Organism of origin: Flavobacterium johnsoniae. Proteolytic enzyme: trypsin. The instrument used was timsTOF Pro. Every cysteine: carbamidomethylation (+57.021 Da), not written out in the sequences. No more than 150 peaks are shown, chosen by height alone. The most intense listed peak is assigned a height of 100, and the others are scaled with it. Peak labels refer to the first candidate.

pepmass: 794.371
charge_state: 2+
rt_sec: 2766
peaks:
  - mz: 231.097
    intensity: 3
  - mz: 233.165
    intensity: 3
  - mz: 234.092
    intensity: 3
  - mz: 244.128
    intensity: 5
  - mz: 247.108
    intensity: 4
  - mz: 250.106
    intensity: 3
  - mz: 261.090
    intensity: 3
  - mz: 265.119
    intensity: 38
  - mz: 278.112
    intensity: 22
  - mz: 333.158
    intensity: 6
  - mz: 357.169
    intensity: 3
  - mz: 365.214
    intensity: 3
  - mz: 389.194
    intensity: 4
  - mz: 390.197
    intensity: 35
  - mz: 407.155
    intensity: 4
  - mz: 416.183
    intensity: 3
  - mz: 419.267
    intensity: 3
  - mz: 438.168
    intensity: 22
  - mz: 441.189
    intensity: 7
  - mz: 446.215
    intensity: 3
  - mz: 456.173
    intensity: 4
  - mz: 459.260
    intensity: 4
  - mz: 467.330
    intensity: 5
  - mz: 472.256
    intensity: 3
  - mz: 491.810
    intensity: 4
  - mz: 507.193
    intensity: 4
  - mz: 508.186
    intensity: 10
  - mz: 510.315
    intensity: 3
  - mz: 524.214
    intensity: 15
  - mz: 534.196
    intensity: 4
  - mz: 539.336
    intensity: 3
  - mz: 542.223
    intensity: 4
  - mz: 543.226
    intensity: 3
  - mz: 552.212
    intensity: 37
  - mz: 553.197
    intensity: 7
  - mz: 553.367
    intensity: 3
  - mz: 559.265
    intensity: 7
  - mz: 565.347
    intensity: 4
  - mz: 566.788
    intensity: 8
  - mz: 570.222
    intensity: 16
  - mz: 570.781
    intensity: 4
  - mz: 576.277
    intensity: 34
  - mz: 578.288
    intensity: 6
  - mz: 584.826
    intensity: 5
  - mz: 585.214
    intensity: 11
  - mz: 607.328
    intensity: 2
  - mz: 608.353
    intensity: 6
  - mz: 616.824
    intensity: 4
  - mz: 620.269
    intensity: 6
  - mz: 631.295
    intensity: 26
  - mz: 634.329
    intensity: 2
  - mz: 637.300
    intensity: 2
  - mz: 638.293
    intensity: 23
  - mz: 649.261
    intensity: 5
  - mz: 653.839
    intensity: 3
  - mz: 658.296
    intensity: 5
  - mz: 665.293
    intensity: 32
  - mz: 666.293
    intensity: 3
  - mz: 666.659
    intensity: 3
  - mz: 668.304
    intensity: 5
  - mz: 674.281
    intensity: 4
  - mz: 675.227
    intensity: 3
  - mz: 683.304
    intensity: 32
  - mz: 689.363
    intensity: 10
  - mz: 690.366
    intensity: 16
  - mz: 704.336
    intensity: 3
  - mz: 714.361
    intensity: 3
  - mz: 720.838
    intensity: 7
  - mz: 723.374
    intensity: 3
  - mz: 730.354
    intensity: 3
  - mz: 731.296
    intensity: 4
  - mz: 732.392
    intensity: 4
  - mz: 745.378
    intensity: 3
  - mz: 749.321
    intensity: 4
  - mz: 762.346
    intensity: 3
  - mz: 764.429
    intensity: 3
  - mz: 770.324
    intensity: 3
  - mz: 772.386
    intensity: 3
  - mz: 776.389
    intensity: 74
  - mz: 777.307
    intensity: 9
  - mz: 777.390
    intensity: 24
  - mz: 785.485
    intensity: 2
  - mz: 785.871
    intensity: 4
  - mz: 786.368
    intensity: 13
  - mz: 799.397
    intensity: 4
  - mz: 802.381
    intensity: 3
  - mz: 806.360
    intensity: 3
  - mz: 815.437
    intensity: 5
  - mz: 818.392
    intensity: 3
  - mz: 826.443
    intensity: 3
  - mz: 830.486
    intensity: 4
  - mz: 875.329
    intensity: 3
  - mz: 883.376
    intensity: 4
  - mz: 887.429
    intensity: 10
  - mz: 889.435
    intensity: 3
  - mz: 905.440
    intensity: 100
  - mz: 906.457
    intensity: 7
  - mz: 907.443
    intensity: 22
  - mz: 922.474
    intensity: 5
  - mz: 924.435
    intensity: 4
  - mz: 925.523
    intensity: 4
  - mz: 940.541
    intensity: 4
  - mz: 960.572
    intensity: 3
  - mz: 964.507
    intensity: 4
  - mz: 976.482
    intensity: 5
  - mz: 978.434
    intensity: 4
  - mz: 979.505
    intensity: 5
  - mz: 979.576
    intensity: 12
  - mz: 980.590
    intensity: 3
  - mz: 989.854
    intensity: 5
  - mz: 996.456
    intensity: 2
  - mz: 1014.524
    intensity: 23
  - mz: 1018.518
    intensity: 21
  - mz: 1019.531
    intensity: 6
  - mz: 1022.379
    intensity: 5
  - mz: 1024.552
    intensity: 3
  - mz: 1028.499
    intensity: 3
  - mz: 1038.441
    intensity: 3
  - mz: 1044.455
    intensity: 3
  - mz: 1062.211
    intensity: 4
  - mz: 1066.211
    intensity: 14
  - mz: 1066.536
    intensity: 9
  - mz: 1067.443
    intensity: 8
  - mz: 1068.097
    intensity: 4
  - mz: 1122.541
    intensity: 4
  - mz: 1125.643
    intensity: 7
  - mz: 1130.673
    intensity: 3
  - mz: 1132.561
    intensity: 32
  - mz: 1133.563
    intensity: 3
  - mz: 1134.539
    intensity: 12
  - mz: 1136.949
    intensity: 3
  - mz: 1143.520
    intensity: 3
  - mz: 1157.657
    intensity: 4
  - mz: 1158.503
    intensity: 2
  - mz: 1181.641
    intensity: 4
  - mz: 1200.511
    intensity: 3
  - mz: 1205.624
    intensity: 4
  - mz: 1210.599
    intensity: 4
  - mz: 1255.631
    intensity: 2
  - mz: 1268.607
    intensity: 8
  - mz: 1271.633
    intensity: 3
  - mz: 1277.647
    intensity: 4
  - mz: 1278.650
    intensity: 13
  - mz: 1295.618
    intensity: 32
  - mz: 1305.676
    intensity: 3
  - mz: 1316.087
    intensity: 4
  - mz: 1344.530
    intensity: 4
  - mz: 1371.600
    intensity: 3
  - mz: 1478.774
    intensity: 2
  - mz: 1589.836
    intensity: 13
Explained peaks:
  265.12 a2
  278.11 internal YN
  390.20 y4
  438.17 b3-H2O
  456.17 b3
  542.22 a4
  543.23 a4 isotope
  552.21 b4-H2O
  553.20 b4-NH3
  566.79 y10^2
  570.22 b4
  576.28 y5
  665.29 b5-H2O
  666.29 b5-H2O isotope
  683.30 b5
  689.36 y6
  720.84 y12-H2O^2
  776.39 y7
  777.39 y7 isotope
  785.87 p-NH3^2
  887.43 y8-H2O
  905.44 y8
  1018.52 y9
  1132.56 y10
  1133.56 y10 isotope
  1295.62 y11
Best candidate: EYYNIESLWGDAK (very high)
Mods: none | Chemical formula: C73H102N16O24 | Calculated monoisotopic mass: 1586.7253 Da | Cleavages seen: 8 of 12 | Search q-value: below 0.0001 | Order taken from the database: E1-Y2, G10-K13